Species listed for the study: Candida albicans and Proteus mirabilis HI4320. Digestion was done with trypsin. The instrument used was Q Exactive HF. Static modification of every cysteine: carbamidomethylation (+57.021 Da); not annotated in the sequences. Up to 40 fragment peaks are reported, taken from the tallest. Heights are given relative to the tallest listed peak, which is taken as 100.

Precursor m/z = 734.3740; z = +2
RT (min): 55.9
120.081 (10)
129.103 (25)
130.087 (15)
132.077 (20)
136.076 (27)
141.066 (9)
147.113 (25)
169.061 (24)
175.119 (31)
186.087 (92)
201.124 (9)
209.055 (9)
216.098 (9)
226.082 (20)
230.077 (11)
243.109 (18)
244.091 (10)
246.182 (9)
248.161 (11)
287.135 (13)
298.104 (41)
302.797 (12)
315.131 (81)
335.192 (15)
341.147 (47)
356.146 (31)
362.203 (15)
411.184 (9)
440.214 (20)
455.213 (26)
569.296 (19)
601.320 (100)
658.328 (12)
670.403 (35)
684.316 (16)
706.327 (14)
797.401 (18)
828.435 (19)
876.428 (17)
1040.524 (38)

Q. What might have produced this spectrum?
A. ANELPDQVPEEVK
Chance of being right: 90%
Also possible: none

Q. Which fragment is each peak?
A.
- y5, 601.320
- b2, 186.087
- b3, 315.131
- internal-PDQ, 341.147
- b3-NH3, 298.104
- y9, 1040.524
- internal-PEE, 356.146
- internal-ELPD, 455.213
- y1-H2O, 129.103
- y1, 147.113
- b2-NH3, 169.061
- internal-PDQV, 440.214
- internal-NE-H2O, 226.082
- y1-NH3, 130.087
- a3, 287.135
- internal-NE, 244.091
- y2, 246.182
- internal-NE-CO, 216.098
- b4-NH3, 411.184